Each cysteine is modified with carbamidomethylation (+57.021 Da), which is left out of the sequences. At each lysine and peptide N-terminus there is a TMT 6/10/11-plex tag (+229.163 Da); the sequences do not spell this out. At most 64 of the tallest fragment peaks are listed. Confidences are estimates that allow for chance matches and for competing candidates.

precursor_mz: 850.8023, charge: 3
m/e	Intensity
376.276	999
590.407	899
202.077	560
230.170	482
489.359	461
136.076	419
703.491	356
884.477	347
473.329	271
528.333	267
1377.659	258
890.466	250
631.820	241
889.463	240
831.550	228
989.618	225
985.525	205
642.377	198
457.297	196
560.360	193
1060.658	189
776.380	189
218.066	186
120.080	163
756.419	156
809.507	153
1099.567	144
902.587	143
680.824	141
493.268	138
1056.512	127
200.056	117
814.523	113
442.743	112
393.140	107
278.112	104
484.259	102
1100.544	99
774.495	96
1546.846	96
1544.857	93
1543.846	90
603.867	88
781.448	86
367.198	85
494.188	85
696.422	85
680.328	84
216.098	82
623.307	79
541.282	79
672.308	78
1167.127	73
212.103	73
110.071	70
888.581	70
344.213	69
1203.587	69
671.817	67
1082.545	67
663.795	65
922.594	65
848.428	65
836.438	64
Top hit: NLANNQTNYDIASAQITLK 99%
Formula: C105[13C]8H186N28[15N]2O36 | Calculated monoisotopic mass: 2549.3855 Da | Bonds covered: 17 of 18 | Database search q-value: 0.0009 | Neutral mass: 2549.385 Da | Stretches of unproven order: Y9-D10
Explained peaks: {"376.276": "y1", "590.407": "y3", "230.170": "whole tag", "489.359": "y2", "136.076": "imm(Y)", "703.491": "y4", "884.477": "b6", "528.333": "b3", "1377.659": "b10", "831.550": "y5", "989.618": "y7", "985.525": "b7", "642.377": "b4", "457.297": "b2", "1060.658": "y8", "756.419": "b5", "1099.567": "b8", "902.587": "y6", "814.523": "y5-NH3", "393.140": "NYD internal", "278.112": "NY internal", "494.188": "TNYD internal", "216.098": "TN internal", "344.213": "b1", "1082.545": "b8-NH3"}

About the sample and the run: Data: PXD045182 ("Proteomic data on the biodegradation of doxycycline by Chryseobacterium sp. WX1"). The sample analysed here came from Chryseobacterium sp. P567. Conditions of this sample: strain: WX1; material: cells; time: 24 h; medium: doxycycline degradation medium. The proteins had been digested by trypsin. Instrument: Orbitrap Exploris 480; fragmentation: HCD.